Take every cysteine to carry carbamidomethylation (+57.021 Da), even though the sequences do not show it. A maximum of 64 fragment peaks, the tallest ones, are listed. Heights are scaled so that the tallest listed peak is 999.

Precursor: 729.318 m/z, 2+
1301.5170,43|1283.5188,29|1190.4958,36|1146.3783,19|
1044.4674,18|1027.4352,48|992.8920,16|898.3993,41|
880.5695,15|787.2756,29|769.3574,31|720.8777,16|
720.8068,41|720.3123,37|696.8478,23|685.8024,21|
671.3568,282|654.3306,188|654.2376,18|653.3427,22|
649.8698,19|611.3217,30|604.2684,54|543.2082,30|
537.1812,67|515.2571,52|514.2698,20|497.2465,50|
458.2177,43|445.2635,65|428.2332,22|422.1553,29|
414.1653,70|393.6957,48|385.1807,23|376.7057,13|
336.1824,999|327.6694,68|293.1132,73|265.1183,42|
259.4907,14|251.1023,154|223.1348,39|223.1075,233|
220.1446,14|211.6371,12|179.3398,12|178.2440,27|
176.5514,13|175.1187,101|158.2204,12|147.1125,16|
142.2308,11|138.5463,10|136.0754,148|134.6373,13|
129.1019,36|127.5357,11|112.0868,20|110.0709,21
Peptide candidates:
1) SYYEEDPENRR (99%)
Modifications: none
Elemental formula: C61H88N18O24
Matched intensity: 86%
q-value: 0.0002
Observed mass: 1456.621 Da
Order taken from the database: P7-E8, N9-R10
Peak labels: 112.0868: imm R-NH3, 136.0754: imm Y, 175.1187: y1, 223.1075: a2, 251.1023: b2, 265.1183: int(YE-CO), 293.1132: int(YE), 327.6694: y5-NH3(2+), 336.1824: y5(2+), 385.1807: y6-NH3(2+), 393.6957: y6(2+), 414.1653: b3, 422.1553: int(YEE), 428.2332: y3-NH3, 445.2635: y3, 458.2177: y7(2+), 497.2465: int(PENR), 537.1812: int(YEED), 543.2082: b4, 604.2684: y9(2+), 653.3427: y5-H2O, 654.2376: b5-H2O, 654.3306: y5-NH3, 671.3568: y5, 685.8024: y10(2+), 720.3123: precursor-H2O(2+), 720.8068: precursor-NH3(2+), 769.3574: y6-NH3, 787.2756: b6, 898.3993: y7-NH3, 1027.4352: y8-NH3, 1044.4674: y8, 1190.4958: y9-NH3, 1283.5188: b10

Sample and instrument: Organism(s): Prevotella intermedia ATCC 25611 = DSM 20706. Recorded for this sample: strain: ATCC 25611; medium: brain-heart infusion and tryptic soy broth with hemin, vitamin K and cysteine; time: 24 h growth. Proteolysis: trypsin. MS/MS acquired on Orbitrap Fusion Lumos.